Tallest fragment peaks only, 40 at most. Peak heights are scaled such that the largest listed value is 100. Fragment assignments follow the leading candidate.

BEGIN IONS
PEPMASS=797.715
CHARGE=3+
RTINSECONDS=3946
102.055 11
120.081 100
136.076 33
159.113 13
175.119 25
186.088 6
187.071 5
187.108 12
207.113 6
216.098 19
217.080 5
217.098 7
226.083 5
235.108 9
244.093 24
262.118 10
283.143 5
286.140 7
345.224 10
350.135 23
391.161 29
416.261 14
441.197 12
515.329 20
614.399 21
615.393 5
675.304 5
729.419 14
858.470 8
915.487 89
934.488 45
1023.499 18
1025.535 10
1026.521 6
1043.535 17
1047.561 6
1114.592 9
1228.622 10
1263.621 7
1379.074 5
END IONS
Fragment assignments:
immonium E: 102.055
immonium F: 120.081
immonium Y: 136.076
y1: 175.119
internal NA: 186.088
internal GE: 187.071
a2: 216.098
b2-H2O: 226.083
b2: 244.093
internal FN: 262.118
y3: 345.224
internal YGE: 350.135
b3: 391.161
y4: 416.261
y5: 515.329
y6: 614.399
y7: 729.419
y8: 858.470
y9: 915.487
y10-H2O: 1025.535
y10-NH3: 1026.521
y11: 1114.592
y12: 1228.622
Best match: NEFYGEYLFNAQGEDVVAGIR (confident)
Bonds covered: 12 of 20
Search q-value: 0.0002
Observed mass: 2390.123 Da

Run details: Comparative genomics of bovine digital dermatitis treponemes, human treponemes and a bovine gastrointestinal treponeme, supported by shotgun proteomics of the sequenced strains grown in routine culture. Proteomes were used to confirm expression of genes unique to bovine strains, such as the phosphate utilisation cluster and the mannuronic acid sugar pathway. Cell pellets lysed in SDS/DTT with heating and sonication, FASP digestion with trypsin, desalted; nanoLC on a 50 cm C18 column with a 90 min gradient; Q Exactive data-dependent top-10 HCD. Sample details: organism: Treponema pedis; material: cell pellet. Enzymatic digestion was performed using trypsin. The instrument in this experiment was Q Exactive.